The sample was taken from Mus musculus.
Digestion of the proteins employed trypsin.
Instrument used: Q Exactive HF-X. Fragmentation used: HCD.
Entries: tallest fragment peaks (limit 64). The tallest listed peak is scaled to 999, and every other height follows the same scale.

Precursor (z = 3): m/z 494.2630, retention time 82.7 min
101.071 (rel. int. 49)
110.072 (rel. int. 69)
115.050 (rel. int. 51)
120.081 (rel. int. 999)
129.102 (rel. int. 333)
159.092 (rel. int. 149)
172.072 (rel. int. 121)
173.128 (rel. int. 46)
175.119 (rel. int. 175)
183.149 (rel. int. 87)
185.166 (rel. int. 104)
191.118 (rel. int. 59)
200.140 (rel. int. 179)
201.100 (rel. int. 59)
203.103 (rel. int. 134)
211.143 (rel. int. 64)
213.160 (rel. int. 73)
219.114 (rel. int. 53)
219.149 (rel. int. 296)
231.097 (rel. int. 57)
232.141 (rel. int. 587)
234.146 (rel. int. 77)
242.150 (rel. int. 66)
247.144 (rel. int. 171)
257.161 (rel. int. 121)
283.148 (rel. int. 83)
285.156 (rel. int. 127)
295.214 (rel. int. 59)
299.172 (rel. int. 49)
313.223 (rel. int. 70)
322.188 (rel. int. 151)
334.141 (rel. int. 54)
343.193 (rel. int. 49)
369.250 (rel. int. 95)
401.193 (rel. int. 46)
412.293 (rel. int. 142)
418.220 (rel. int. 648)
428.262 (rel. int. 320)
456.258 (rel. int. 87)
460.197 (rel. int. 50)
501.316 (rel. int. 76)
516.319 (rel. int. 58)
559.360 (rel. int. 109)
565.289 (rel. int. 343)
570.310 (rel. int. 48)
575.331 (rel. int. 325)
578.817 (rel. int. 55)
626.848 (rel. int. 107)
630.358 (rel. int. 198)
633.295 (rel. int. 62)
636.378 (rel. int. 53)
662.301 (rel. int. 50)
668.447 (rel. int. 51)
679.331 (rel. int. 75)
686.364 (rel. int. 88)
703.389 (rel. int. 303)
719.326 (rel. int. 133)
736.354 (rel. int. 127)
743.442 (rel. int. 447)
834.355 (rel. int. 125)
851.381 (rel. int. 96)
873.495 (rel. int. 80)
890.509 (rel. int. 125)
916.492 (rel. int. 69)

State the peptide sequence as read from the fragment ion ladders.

The precursor's neutral mass is 1479.767 Da, given m/z 494.2630 and charge 3+.

Stepping through the y ions from the C-terminus, beginning from water plus a proton (19.018):
y1 175.119: +156.101 = R
y2 232.141: +57.022 = G
y3 418.220: +186.079 = W
y4 565.289: +147.069 = F
y5 679.331: +114.042 = N
y6 736.354: +57.023 = G
y7 851.381: +115.027 = D
How far from the last y ion to MH+? 629.39 = a gap that this step does not resolve

b ladder as read from the N-terminus, with a proton (1.007) as the base:
b2 200.140: +199.133 = tentatively A + K, order unknown
b3 313.223: +113.083 = L/I
b4 412.293: +99.070 = V
b5 559.360: +147.067 = F
b? 916.492: +357.132 = a gap that this step does not resolve

Given the precursor mass, the b ion at 559.360 and the y ion at 851.381 break bonds that are 71.04 apart: A

Sequence with mass gaps: [199.133]LVFADGNFWGR. L is written for L/I.

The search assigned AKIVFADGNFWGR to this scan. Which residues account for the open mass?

199.133: AK, 199.132 by calculation
Peptide mass: 1479.762 Da (calculated).

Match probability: 0.99
Peak annotations:
120.081: imm. F
159.092: imm. W
172.072: internal-GN
175.119: y1
185.166: internal-IV-CO
191.118: internal-FA-CO
200.140: b2
201.100: y3-NH3++
213.160: internal-IV
219.114: internal-FA
219.149: internal-VF-CO
232.141: y2
247.144: internal-VF
283.148: y4++
295.214: b3-H2O
313.223: b3
334.141: internal-FAD
401.193: y3-NH3
412.293: b4
418.220: y3
559.360: b5
565.289: y4
662.301: y5-NH3
679.331: y5
719.326: y6-NH3
736.354: y6
834.355: y7-NH3
851.381: y7
916.492: b9